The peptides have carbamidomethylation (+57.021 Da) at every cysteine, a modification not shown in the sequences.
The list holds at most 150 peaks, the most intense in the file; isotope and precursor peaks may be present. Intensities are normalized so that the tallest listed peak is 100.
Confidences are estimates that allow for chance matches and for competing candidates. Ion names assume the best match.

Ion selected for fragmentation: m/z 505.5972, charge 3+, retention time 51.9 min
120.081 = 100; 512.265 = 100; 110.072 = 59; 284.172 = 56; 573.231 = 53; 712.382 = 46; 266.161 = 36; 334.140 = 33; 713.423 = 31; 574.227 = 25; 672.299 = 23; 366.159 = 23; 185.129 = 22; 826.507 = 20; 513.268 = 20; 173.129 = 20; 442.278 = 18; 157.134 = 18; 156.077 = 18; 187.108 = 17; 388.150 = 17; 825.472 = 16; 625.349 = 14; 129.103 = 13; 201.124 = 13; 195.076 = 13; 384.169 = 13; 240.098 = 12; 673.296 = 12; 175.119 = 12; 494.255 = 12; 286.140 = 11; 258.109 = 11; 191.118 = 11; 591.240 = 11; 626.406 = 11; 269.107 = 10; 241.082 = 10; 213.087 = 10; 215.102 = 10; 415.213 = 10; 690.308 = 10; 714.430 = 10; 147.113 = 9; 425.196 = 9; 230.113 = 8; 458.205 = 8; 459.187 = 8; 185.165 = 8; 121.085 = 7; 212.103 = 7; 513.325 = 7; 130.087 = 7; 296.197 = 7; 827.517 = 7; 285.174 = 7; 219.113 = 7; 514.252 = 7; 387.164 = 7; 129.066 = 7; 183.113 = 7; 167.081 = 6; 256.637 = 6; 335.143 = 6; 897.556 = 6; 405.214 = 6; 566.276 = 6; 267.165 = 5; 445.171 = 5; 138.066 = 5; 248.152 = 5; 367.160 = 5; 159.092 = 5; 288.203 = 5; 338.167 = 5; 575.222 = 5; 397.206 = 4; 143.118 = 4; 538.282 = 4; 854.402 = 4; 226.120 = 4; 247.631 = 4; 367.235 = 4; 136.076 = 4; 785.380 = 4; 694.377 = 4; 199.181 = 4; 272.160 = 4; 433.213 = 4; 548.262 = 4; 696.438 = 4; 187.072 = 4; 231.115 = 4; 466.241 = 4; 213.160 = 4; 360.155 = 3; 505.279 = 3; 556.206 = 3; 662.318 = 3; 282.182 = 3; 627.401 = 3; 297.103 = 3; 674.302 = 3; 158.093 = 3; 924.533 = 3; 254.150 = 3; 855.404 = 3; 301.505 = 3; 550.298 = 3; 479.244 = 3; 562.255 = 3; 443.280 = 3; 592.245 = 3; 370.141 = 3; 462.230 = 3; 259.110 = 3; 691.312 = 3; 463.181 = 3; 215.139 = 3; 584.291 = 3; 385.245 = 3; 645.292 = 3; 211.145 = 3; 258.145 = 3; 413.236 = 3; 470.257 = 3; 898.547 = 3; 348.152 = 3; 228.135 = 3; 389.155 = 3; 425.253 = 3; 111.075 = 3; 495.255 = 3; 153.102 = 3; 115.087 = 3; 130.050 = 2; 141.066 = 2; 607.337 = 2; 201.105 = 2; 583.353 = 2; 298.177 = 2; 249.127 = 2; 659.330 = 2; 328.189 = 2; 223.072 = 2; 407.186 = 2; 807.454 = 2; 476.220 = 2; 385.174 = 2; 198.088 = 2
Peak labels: y1 +K = 147.113, y2 +H = 284.172, y3 +M = 415.213, y4 +P = 512.265, y4++ = 256.637, y5 +L = 625.349, y6 +S = 712.382, y7 +L = 825.472, y7++ = 413.236, y8 +V = 924.533, b2 +QE = 258.109, b4 +FA = 476.220, b5 +D = 591.240, b6 +V = 690.308, y1-H2O = 129.103, y1-NH3 = 130.087, y2-H2O = 266.161, y4-H2O = 494.255, y6-H2O = 694.377, y7-H2O = 807.454, b2-H2O = 240.098, b2-NH3 = 241.082, b3-H2O = 387.164, b3-NH3 = 388.150, b4-H2O = 458.205, b4-NH3 = 459.187, b5-H2O = 573.231, b6-H2O = 672.299, b7-H2O = 785.380, a2 = 230.113, a6 = 662.318, int. LS-CO = 173.129, int. LS-H2O = 183.113, int. VL-CO = 185.165, int. AD = 187.072, int. DV-CO = 187.108, int. FA-CO = 191.118, int. LS = 201.124, int. LP = 211.145, int. VL = 213.160, int. DV = 215.102, int. FA = 219.113, int. MH = 269.107, int. ADV = 286.140, int. SLP = 298.177, int. DVL = 328.189, int. FAD = 334.140, int. PMH = 366.159, int. EFAD = 463.181, int. LPMH = 479.244, immonium H = 110.072, immonium F = 120.081, immonium H iso1 = 111.075, immonium F iso1 = 121.085, b2 iso1 = 259.110, y2-H2O iso1 = 267.165, y2 iso1 = 285.174, int. FAD iso1 = 335.143, int. PMH iso1 = 367.160, b3-NH3 iso1 = 389.155, y4-H2O iso1 = 495.255, y4 iso1 = 513.268, b5 iso1 = 592.245, b6-H2O iso1 = 673.296, b6-H2O iso2 = 674.302, b6 iso1 = 691.312
Top hit: QEFADVLSLPMHK, 0.99
Modifications: none; Formula: C68H107N17O20S; Matched intensity: 66%; Cleavages seen: 10 of 12; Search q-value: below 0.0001; Neutral mass: 1513.770 Da; Order not shown by the fragments: Q1-E2, F3-A4

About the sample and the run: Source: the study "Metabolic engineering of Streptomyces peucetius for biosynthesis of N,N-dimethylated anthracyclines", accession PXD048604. Sample: Streptomyces peucetius subsp. caesius. Enzymatic digestion was performed using trypsin. Spectra were acquired by HCD fragmentation; the instrument was Q Exactive HF.